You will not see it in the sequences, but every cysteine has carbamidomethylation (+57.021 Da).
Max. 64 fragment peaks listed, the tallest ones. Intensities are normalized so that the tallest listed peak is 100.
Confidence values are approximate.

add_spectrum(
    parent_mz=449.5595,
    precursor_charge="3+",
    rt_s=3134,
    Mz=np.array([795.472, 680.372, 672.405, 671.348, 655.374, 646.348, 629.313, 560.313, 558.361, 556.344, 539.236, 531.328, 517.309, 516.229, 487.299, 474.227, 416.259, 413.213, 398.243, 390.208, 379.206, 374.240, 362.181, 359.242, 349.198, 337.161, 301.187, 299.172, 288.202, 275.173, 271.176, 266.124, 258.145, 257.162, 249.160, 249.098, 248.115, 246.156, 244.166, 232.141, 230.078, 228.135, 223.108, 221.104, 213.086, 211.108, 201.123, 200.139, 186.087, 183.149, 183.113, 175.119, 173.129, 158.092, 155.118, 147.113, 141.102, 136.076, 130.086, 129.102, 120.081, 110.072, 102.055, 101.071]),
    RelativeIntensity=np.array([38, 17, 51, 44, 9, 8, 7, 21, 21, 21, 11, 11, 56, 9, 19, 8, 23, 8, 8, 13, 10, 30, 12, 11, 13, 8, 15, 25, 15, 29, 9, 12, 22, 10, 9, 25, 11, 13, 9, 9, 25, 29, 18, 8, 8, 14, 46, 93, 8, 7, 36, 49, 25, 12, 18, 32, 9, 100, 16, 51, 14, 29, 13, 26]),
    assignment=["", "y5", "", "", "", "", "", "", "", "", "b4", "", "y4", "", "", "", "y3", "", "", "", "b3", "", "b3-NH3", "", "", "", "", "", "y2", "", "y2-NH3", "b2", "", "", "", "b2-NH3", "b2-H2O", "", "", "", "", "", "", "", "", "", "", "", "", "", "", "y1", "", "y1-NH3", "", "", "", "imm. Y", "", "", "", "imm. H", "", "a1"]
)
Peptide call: QHLCQYTQLR - 99%
Error: +0.4 ppm; Explained intensity: 30%; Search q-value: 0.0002; Protein: Growth arrest-specific protein 7 (Gas7, Q60780); Order taken from the database: Q1-H2

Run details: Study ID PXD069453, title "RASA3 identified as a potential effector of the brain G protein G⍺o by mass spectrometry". The sample was sourced from Mus musculus. Whole brain lysate pretreated with GDP or GTPγS; anti-Gαo or control IgG crosslinked-bead IP; short SDS-PAGE gel plug, in-gel trypsin digestion; nanoACQUITY UPLC C18, Q Exactive Plus DDA HCD. The sample: material: whole brain lysate immunoprecipitate; treatment: control IgG IP; extract: gel plug in-gel tryptic digest. Digestion: trypsin. For these measurements the instrument was Q Exactive Plus.